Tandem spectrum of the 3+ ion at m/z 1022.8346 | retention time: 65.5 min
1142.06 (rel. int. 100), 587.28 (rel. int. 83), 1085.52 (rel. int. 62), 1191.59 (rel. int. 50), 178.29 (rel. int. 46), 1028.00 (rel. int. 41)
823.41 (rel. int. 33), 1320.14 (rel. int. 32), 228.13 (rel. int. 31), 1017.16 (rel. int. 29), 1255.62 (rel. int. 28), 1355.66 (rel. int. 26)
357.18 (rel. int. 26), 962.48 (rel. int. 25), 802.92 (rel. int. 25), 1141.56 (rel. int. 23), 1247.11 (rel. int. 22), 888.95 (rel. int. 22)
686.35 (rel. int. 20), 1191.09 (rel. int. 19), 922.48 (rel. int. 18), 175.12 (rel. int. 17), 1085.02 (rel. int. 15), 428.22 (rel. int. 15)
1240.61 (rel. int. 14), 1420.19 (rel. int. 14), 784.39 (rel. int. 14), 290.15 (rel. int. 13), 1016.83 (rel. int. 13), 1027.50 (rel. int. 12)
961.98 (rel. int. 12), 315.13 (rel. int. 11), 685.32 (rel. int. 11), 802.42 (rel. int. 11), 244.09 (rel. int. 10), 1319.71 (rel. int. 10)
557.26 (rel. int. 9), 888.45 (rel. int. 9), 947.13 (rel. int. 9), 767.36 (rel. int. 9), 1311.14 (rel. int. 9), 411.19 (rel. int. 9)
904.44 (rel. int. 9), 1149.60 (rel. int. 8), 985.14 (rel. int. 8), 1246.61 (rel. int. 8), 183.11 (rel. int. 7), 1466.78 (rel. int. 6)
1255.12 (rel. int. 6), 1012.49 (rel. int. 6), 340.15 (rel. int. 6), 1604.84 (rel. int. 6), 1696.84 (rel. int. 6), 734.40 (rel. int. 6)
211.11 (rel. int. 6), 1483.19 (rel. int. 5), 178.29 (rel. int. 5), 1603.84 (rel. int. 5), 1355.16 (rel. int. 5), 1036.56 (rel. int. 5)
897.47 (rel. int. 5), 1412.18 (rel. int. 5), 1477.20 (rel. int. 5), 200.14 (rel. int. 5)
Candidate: unknown

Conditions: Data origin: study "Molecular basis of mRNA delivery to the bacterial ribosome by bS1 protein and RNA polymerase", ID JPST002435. Taxonomy: Escherichia coli. Whole-cell cross-linking of E. coli, RpoB pull-down, digestion, peptide size-exclusion chromatography fractionation; LC-MS/MS on Orbitrap Fusion Lumos. The protease used was trypsin. These are HCD spectra acquired on Orbitrap Fusion Lumos.